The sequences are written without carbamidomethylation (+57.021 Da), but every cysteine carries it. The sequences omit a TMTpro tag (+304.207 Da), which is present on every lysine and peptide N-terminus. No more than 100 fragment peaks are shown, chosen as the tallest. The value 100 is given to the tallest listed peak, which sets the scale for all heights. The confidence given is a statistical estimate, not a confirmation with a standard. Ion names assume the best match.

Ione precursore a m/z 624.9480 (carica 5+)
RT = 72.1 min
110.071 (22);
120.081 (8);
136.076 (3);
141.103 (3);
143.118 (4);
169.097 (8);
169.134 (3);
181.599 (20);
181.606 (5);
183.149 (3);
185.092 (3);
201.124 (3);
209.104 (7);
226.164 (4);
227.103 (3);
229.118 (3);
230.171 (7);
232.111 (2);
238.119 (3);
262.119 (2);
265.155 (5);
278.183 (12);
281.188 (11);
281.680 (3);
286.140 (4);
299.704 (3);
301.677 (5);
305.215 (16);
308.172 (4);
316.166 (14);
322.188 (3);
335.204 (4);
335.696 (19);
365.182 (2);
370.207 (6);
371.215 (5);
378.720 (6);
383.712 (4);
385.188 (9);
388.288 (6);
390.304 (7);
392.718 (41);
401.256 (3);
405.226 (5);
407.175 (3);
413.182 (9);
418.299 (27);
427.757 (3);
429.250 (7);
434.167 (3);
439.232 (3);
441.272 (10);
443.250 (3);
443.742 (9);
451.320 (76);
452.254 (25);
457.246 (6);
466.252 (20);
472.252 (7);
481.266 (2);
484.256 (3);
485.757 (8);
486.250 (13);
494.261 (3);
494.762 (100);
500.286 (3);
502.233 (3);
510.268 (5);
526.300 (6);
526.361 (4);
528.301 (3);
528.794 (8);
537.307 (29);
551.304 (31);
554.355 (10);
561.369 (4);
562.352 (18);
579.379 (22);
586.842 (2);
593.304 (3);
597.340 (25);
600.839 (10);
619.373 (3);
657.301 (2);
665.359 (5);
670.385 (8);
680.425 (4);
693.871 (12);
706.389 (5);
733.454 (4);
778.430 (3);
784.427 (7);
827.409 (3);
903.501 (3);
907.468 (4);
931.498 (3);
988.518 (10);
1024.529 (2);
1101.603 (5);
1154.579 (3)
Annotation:
110.071: immonium H
120.081: immonium F
201.124: int. TV
209.104: int. HA
226.164: y1++
229.118: int. VE
262.119: int. NF
278.183: b2++
281.680: y2-NH3++
286.140: int. VEG
305.215: cleaved tag
308.172: int. VHA
322.188: int. HAI
335.696: b3++
383.712: b4-H2O++
390.304: a1+
392.718: b4++
418.299: b1+
434.167: int. DNFG
439.232: int. TTVH
451.320: y1+
457.246: b5-H2O++
466.252: b5++
485.757: b6-H2O++
486.250: b6-NH3++
494.762: b6++
551.304: b7++
561.369: y2-H2O+
562.352: y2-NH3+
579.379: y2+
600.839: b8++
665.359: b9++
670.385: b3+
680.425: y3+
693.871: b10++
733.454: y4-H2O+
784.427: b4+
903.501: a5+
931.498: b5+
988.518: b6+
1101.603: b7+
Interpretation: IHDNFGIVEGLM[Oxidation]TTVHAITATQK, firm, 98%
Elemental formula: C126[13C]14H228N32[15N]4O41S
Calculated mass: 3119.6935 Da
Share of listed intensity explained: 61%
Neutral mass: 3119.704 Da
Specificity: one end was not made by the enzyme
Order not shown by the fragments: L11-A20

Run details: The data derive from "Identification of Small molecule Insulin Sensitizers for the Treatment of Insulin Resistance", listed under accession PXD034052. The analysed material came from Mus musculus. Experimental condition: multiplex: pooled TMTpro-16plex channels of mixed experimental conditions. The peptides result from digestion with trypsin. Data were collected with HCD fragmentation on Orbitrap Eclipse.